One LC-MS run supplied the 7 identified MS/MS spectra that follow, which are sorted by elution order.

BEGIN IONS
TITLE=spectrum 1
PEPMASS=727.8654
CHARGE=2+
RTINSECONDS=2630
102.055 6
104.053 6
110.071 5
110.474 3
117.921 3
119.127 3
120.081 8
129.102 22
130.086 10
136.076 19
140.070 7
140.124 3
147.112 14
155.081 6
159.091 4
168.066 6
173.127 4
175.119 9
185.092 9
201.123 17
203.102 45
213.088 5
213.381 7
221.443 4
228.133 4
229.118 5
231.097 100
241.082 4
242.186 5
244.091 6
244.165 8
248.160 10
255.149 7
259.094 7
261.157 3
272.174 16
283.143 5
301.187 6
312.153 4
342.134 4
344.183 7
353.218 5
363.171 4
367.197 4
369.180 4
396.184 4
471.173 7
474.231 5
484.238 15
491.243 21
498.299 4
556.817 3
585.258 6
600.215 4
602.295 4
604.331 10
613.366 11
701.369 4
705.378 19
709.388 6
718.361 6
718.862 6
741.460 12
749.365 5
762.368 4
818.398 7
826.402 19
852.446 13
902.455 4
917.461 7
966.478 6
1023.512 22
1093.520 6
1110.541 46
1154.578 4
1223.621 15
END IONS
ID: TEISGNFTINETK at M+1 (very high, 99%)
Modifications: none | Theoretical neutral mass: 1452.7096 Da | Neutral mass: 1453.716 Da (M+1 peak) | Residues whose order the peaks leave open: T1-E2, N10-E11
Assigned peaks: 102.055 = imm E, 120.081 = imm F, 129.102 = y1-H2O, 130.086 = y1-NH3, 147.112 = y1, 173.127 = internal IS-CO, 201.123 = internal IS, 203.102 = a2, 213.088 = b2-H2O, 228.133 = internal IN, 231.097 = b2, 244.091 = internal NE, 248.160 = y2, 344.183 = b3, 491.243 = y4, 585.258 = b6-NH3, 604.331 = y5, 705.378 = y6, 718.361 = precursor-H2O++, 718.862 = precursor-H2O++ isotope, 852.446 = y7, 966.478 = y8, 1023.512 = y9, 1093.520 = y10-NH3, 1110.541 = y10, 1223.621 = y11

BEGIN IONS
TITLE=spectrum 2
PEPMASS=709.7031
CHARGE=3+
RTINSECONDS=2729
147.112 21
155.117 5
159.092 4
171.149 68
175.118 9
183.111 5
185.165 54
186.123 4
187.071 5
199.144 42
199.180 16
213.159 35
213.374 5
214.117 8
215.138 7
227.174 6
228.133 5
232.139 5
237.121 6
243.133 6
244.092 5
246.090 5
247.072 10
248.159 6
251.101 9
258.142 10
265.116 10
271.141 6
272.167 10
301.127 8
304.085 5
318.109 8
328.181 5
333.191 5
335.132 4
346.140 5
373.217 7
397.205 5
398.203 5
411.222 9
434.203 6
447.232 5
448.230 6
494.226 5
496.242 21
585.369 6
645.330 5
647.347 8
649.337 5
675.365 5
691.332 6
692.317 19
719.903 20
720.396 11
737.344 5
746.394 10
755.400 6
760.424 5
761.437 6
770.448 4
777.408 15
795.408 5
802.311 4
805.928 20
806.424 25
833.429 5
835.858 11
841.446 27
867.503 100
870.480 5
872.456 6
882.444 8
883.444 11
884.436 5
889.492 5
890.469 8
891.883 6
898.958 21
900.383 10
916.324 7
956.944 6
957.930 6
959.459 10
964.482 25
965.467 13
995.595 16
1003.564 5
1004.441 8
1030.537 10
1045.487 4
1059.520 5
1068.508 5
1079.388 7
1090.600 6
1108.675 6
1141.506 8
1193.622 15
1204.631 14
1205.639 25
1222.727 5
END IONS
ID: VVMDAGDSENLKPGQIVTPR at M+1 (very high, 99%)
Modifications: none | Theoretical neutral mass: 2125.0838 Da | Neutral mass: 2126.087 Da (M+1 peak) | Residues whose order the peaks leave open: S8-E9, G14-Q15, I16-V17
Assigned peaks: 171.149 = a2, 175.118 = y1, 199.144 = b2, 228.133 = y4-NH3++, 244.092 = internal DAG, 272.167 = y2, 318.109 = internal MDA, 346.140 = internal VMD, 373.217 = y3, 585.369 = y5, 719.903 = y13++, 770.448 = y7, 777.408 = y14++, 805.928 = y15++, 806.424 = y15++ isotope, 841.446 = y16++, 867.503 = y8, 898.958 = y17++, 964.482 = y18++, 995.595 = y9, 1108.675 = y10, 1222.727 = y11

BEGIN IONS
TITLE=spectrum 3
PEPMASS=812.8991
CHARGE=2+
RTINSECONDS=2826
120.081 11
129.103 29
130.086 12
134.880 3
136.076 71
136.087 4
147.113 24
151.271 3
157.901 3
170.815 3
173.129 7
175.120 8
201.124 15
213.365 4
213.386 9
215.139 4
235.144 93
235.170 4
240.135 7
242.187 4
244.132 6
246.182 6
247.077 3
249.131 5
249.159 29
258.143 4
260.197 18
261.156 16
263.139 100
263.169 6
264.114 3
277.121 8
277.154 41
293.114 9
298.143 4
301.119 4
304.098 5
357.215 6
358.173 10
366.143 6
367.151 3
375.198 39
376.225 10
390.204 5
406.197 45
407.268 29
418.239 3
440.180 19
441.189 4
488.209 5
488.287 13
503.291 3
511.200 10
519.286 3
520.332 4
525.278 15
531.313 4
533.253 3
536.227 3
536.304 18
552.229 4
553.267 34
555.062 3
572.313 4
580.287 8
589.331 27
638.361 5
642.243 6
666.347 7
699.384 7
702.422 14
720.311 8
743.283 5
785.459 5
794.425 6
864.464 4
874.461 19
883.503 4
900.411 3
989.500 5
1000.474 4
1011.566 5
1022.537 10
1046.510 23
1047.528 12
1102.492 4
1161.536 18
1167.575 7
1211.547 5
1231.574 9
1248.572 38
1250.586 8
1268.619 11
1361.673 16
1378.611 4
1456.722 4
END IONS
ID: VYLSDGN(+0.98)GDITINNK at M+1 (high, 90%)
Modifications: deamidation on N7 | Theoretical neutral mass: 1622.7788 Da | Neutral mass: 1623.784 Da (M+1 peak) | Residues whose order the peaks leave open: V1-Y2, G8-D9
Assigned peaks: 129.103 = y1-H2O, 130.086 = y1-NH3, 136.076 = imm Y, 147.113 = y1, 173.129 = internal LS-CO, 201.124 = internal LS, 215.139 = internal IT, 235.144 = a2, 244.132 = y2-NH3, 249.159 = internal YL-CO, 261.156 = y2, 263.139 = b2, 277.154 = internal YL, 358.173 = y3-NH3, 375.198 = y3, 376.225 = b3, 488.287 = y4, 572.313 = y5-NH3, 589.331 = y5, 702.422 = y6, 874.461 = y8, 989.500 = y9, 1046.510 = y10, 1161.536 = y11, 1231.574 = b12-H2O, 1248.572 = y12, 1361.673 = y13

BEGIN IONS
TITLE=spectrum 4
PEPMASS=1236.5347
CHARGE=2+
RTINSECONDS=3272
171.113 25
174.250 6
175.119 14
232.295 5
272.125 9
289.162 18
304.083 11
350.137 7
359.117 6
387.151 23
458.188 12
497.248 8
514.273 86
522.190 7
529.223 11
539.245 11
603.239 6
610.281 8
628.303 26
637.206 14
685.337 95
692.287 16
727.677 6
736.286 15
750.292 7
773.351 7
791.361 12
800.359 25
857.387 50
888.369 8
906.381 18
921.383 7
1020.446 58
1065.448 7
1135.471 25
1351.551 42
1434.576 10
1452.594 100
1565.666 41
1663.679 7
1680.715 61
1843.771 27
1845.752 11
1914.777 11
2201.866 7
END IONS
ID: AVVGDDAYDITDTDYGN(+0.98)GNPQNR at M+1 (high, 90%)
Modifications: deamidation on N17 | Theoretical neutral mass: 2470.0521 Da | Neutral mass: 2471.055 Da (M+1 peak) | Residues whose order the peaks leave open: A1-V2, G4-D6, D12-T13, P20-Q21
Assigned peaks: 171.113 = b2, 175.119 = y1, 272.125 = internal VGD, 289.162 = y2, 359.117 = internal GDDA, 387.151 = internal VGDD, 497.248 = y4-NH3, 514.273 = y4, 539.245 = b6-H2O, 610.281 = b7-H2O, 628.303 = b7, 685.337 = y6, 773.351 = b8-H2O, 791.361 = b8, 800.359 = y7, 857.387 = y8, 888.369 = b9-H2O, 906.381 = b9, 1020.446 = y9, 1135.471 = y10, 1351.551 = y12, 1434.576 = y13-H2O, 1452.594 = y13, 1565.666 = y14, 1663.679 = y15-NH3, 1680.715 = y15, 1843.771 = b18, 1914.777 = y17, 2201.866 = y20

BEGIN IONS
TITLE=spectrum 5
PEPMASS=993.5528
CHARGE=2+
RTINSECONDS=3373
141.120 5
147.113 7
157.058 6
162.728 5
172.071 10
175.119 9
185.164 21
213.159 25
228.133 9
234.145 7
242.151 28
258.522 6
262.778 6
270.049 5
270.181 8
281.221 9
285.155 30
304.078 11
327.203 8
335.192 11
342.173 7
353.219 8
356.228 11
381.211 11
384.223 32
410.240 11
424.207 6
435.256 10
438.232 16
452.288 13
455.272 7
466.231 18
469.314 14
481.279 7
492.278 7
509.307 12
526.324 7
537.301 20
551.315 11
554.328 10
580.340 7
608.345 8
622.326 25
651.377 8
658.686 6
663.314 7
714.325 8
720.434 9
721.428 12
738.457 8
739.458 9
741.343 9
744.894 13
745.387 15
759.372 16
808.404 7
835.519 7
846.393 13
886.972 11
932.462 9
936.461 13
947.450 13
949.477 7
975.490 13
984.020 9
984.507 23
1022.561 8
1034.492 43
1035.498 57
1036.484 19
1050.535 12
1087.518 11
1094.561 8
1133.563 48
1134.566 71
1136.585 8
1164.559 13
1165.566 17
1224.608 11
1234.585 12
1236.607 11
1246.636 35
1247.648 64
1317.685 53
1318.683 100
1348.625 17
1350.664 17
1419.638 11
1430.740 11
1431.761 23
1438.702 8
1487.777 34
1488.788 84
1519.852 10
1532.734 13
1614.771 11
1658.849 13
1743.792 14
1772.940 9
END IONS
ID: VLNGLGIAIVSTSHGVMTSK at M+2 (very high, 99%)
Modifications: none | Theoretical neutral mass: 1983.0823 Da | Neutral mass: 1985.091 Da (M+2 peak) | Residues whose order the peaks leave open: V1-L2, T12-S13, G15-V16
Assigned peaks: 147.113 = y1, 185.164 = a2, 213.159 = b2, 228.133 = internal GLG, 234.145 = y2, 242.151 = internal GIA, 285.155 = internal LNG, 327.203 = b3, 335.192 = y3, 356.228 = a4, 384.223 = b4, 466.231 = y4, 537.301 = b6-NH3, 554.328 = b6, 622.326 = y6, 720.434 = b8-H2O, 721.428 = b8-NH3, 738.457 = b8, 739.458 = b8 isotope, 759.372 = y7, 947.450 = y9, 984.020 = precursor-NH3++, 1034.492 = y10, 1035.498 = y10 isotope, 1133.563 = y11, 1134.566 = y11 isotope, 1246.636 = y12, 1247.648 = y12 isotope, 1317.685 = y13, 1318.683 = y13 isotope, 1430.740 = y14, 1487.777 = y15, 1488.788 = y15 isotope

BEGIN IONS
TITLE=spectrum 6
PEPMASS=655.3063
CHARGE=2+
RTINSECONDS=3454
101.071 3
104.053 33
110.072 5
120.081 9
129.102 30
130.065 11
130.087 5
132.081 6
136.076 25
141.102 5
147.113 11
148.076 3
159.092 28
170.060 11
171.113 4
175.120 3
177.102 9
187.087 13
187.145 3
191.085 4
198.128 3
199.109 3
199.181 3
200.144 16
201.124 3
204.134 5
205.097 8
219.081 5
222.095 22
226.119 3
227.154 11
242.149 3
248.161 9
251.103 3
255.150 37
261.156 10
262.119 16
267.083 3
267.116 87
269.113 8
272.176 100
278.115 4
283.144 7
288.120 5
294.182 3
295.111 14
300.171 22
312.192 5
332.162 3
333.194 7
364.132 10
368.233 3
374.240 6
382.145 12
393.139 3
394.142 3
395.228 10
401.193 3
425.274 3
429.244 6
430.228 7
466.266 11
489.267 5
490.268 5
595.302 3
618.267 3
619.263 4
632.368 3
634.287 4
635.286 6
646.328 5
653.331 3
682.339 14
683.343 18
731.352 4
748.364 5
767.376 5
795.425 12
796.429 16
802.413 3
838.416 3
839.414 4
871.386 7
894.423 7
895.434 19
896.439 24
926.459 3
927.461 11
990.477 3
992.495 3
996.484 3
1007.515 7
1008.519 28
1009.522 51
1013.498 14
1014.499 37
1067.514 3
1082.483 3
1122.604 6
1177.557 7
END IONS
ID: MYSMLSEAFTK at M+2 (very high, 99%)
Modifications: none | Theoretical neutral mass: 1306.5937 Da | Neutral mass: 1308.598 Da (M+2 peak) | Residues whose order the peaks leave open: M1-Y2
Assigned peaks: 104.053 = imm M, 120.081 = imm F, 129.102 = y1-H2O, 130.087 = y1-NH3, 136.076 = imm Y, 147.113 = y1, 248.161 = y2, 267.116 = a2, 288.120 = internal SEA, 295.111 = b2, 332.162 = internal SML, 364.132 = b3-H2O, 382.145 = b3, 395.228 = y3, 466.266 = y4, 595.302 = y5, 682.339 = y6, 683.343 = y6 isotope, 795.425 = y7, 796.429 = y7 isotope, 926.459 = y8, 927.461 = y8 isotope, 1013.498 = y9, 1014.499 = y9 isotope

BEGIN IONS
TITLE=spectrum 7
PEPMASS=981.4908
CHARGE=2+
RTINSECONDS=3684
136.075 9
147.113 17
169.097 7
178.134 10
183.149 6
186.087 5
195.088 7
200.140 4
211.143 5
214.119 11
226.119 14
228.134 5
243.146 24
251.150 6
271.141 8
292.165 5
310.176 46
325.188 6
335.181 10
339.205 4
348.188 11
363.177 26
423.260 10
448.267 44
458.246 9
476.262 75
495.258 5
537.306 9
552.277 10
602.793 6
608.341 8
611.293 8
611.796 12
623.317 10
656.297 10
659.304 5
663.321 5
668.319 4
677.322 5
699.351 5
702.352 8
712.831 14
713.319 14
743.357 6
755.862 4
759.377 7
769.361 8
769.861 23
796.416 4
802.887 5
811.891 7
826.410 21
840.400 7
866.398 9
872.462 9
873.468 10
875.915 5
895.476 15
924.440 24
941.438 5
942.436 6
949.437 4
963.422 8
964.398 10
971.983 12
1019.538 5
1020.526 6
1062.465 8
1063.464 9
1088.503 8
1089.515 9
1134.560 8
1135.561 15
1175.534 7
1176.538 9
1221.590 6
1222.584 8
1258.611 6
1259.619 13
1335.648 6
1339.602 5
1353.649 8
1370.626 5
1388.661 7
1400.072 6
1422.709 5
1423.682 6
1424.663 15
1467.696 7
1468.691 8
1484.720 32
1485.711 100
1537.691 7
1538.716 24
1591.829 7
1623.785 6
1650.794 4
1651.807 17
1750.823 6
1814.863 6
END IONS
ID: LPAGHPEGIFDSMANIYK at M+2 (very high, 99%)
Modifications: none | Theoretical neutral mass: 1958.9560 Da | Neutral mass: 1960.967 Da (M+2 peak) | Residues whose order the peaks leave open: L1-P2, A3-G4, P6-E7
Assigned peaks: 136.075 = imm Y, 147.113 = y1, 183.149 = a2, 211.143 = b2, 226.119 = internal PAG, 292.165 = y2-H2O, 310.176 = y2, 339.205 = b4, 363.177 = internal PAGH, 423.260 = y3, 448.267 = a5, 458.246 = b5-H2O, 476.262 = b5, 537.306 = y4, 608.341 = y5, 611.293 = b12++, 611.796 = b12++ isotope, 659.304 = internal PEGIFD, 702.352 = b7, 759.377 = b8, 769.361 = b15++, 769.861 = b15++ isotope, 802.887 = y14-NH3++, 826.410 = y7, 866.398 = y16-H2O++, 872.462 = b9, 873.468 = b9 isotope, 941.438 = y8, 942.436 = y8 isotope, 971.983 = precursor-NH3++, 1019.538 = b10, 1088.503 = y9, 1089.515 = y9 isotope, 1134.560 = b11, 1135.561 = b11 isotope, 1221.590 = b12, 1222.584 = b12 isotope, 1258.611 = y11, 1259.619 = y11 isotope, 1370.626 = y12-NH3, 1423.682 = b14, 1467.696 = y13-NH3, 1468.691 = y13-NH3 isotope, 1484.720 = y13, 1485.711 = y13 isotope, 1537.691 = b15, 1650.794 = b16, 1651.807 = b16 isotope

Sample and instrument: The biological material was derived from Maribacter sp. MAR_2009_72. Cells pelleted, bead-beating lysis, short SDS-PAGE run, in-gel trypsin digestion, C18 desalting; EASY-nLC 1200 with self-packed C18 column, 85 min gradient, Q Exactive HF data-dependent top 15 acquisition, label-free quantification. Sample details: strain: MAR_2009_72 (DSM 29384); material: cells; medium: HaHa_100V with 0.3 g/L casamino acids; treatment: galactose; dose: 2 g/L; time: harvest at OD600 0.25. The digestion used trypsin. Peptides were fragmented with HCD and the spectra were recorded on Q Exactive HF.